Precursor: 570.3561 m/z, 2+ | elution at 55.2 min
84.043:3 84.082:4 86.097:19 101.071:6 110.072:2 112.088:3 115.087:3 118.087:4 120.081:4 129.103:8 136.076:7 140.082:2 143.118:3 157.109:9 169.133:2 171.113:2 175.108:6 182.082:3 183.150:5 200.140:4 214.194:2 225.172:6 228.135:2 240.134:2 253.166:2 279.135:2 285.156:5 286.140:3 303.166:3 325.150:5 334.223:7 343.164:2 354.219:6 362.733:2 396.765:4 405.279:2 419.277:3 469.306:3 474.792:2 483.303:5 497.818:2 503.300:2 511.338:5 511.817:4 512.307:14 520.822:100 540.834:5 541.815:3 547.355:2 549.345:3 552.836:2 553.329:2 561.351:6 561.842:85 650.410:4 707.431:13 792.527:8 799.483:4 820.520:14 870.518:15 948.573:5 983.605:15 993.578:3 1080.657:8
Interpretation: RIAGIRGIQGV
Confidence: near certain, 99%
Elemental formula: C49H90N18O13
Mass error: +3.7 ppm
Protein match: Protein EFR3 homolog A (EFR3A, Q14156)
Position in protein: 165-175
Taxon: Homo sapiens
Precursor neutral mass: 1138.698 Da
Order not fixed by the main ion series: G4-I5
Ion assignments:
86.097 → L/I immonium
101.071 → Q immonium
112.088 → R-NH3 immonium
118.087 → y1+
143.118 → internal-GI-CO
171.113 → internal-GI
175.108 → y2+
253.166 → b2-NH3+
285.156 → y3-H2O+
286.140 → y3-NH3+
303.166 → y3+
334.223 → b6++
354.219 → b7-NH3++
362.733 → b7++
419.277 → b8++
474.792 → b9-NH3++
483.303 → b9++
503.300 → b10-NH3++
511.338 → b5+
511.817 → b10++
561.351 → precursor-H2O++
561.842 → precursor-NH3++
650.410 → b6-NH3+
707.431 → b7-NH3+
799.483 → y8+
820.520 → b8-NH3+
870.518 → y9+
948.573 → b9-NH3+
983.605 → y10+

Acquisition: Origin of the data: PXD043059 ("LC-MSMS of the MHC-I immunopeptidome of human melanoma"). The sample comes from Homo sapiens. Experimental condition: extract: MHC class I immunoprecipitated peptides. Data were acquired on peptides that had not been treated with a protease. Acquisition instrument: orbitrap.